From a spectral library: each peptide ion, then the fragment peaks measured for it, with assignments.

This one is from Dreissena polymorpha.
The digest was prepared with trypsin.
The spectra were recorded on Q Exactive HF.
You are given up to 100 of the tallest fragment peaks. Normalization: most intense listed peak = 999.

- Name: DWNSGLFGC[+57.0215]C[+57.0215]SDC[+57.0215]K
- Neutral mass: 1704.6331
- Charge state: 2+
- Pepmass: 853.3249
120.08 (336) (Imm-F); 127.09 (32); 129.07 (39); 129.10 (298) (y1-H2O+); 130.07 (182); 130.09 (26) (y1-NH3+); 132.08 (132); 133.04 (107) (Imm-C(cam));
136.08 (103); 143.05 (136); 146.09 (28); 147.11 (92) (y1+); 150.06 (29); 159.08 (27); 159.09 (197) (Imm-W); 169.08 (95);
169.13 (77); 171.11 (27) (GL internal); 174.09 (76) (NS-CO internal); 175.12 (108); 184.07 (41) (NS-H2O internal); 187.09 (145); 187.10 (24); 197.13 (95);
202.08 (223) (NS internal); 211.14 (28); 213.12 (24); 218.06 (25) (GC[+57.0215] internal); 219.11 (24); 230.15 (44); 233.17 (43); 239.11 (90);
240.10 (123); 240.14 (29) (SGL-H2O internal); 241.09 (36) (NSG-H2O internal); 242.08 (32); 248.16 (229); 256.11 (40); 257.10 (25); 257.12 (107);
258.15 (24) (SGL internal); 259.08 (24); 259.10 (213) (NSG internal); 274.12 (753) (a2+); 284.10 (248) (b2-H2O+); 285.16 (25); 288.20 (34); 289.13 (71) (y2-H2O+);
290.12 (32) (y2-NH3+); 298.18 (85); 301.13 (90) (WN internal); 302.11 (521) (b2+); 307.14 (564) (y2+); 327.17 (31); 355.16 (38); 359.16 (24);
363.10 (77) (C[+57.0215]SD internal); 365.13 (43) (FGC[+57.0215] internal); 370.18 (24); 372.19 (29) (NSGL internal); 386.18 (39); 387.16 (143); 400.16 (26); 402.24 (28);
416.16 (127) (b3+); 422.17 (106) (y3+); 428.16 (31); 444.28 (704); 484.22 (38); 491.19 (37) (y4-H2O+); 500.26 (24); 509.20 (209) (y4+);
523.13 (87) (C[+57.0215]C[+57.0215]SD internal); 525.17 (29); 542.19 (35) (b5-H2O+); 543.18 (38) (b5-NH3+); 560.21 (25) (b5+); 580.15 (26); 628.27 (38); 629.29 (28);
653.80 (39); 656.27 (84) (b6-NH3+); 669.23 (276) (y5+); 727.21 (68); 776.34 (30); 829.26 (194) (y6+); 886.29 (999) (y7+); 891.47 (33);
993.54 (31); 1017.44 (32); 1033.35 (932) (y8+); 1077.53 (89); 1131.52 (33); 1146.43 (182) (y9+); 1188.62 (29); 1203.46 (344) (y10+);
1290.50 (229) (y11+); 1350.65 (41); 1387.51 (40) (y12-NH3+); 1404.53 (155) (y12+)
END
Match probability: 99%

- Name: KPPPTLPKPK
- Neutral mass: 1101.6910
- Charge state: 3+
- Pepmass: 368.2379
84.05 (190); 84.08 (961) (Imm-K-NH3); 86.10 (999) (Imm-L/I); 88.04 (101); 110.07 (163); 112.09 (150); 116.07 (57); 120.08 (358);
126.06 (70); 129.10 (841) (y1-H2O+); 130.09 (85) (y1-NH3+); 147.11 (227) (y1+); 158.09 (50); 175.12 (597); 190.10 (60); 193.97 (52);
195.11 (52); 210.12 (183); 211.98 (99); 226.15 (622) (b2+); 235.08 (185); 235.16 (52) (y4++); 244.17 (764) (y2+); 250.03 (72);
252.11 (323); 258.15 (55); 268.04 (166); 293.14 (166); 322.19 (360); 323.15 (104); 323.21 (51) (b3+); 351.16 (186);
386.21 (359); 393.21 (72) (PPPT internal); 419.24 (400); 439.28 (66) (y8++); 440.19 (201); 469.32 (267) (y4+); 494.27 (55); 503.30 (78) (b5-H2O+);
521.31 (170) (b5+); 578.23 (65); 780.50 (72) (y7+)
END
Match probability: 99%

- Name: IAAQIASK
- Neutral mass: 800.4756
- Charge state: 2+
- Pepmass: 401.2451
69.07 (31); 70.07 (33); 72.08 (487); 84.04 (11) (Imm-Q-NH3); 84.08 (235) (Imm-K-NH3); 86.10 (999) (Imm-L/I); 101.07 (90) (Imm-Q); 117.10 (16);
127.09 (182); 129.10 (255) (y1-H2O+); 130.09 (34) (y1-NH3+); 143.08 (14); 147.11 (49) (y1+); 157.13 (226) (a2+); 158.09 (13); 175.12 (258);
181.13 (11); 183.08 (11); 185.13 (143) (b2+); 198.12 (13); 200.10 (148); 213.15 (26); 213.18 (49); 216.13 (20) (y2-H2O+);
226.16 (36); 227.10 (12); 228.17 (14) (a3+); 234.14 (77) (y2+); 243.15 (11); 254.15 (74); 271.14 (111) (AAQ internal); 271.18 (53);
296.16 (12); 303.22 (11); 305.18 (96) (y3+); 312.17 (14); 313.19 (50) (AQI internal); 321.21 (17); 329.19 (14); 329.72 (15);
342.71 (13); 346.22 (17); 356.23 (16) (a4+); 384.23 (28) (b4+); 416.30 (21); 418.26 (75) (y4+); 459.30 (56); 487.33 (201);
513.31 (105); 529.30 (19) (y5-NH3+); 530.34 (246); 617.36 (89) (y6+); 641.40 (36); 667.38 (15); 684.41 (42); 688.40 (63) (y7+);
689.39 (17)
END
Match probability: 99%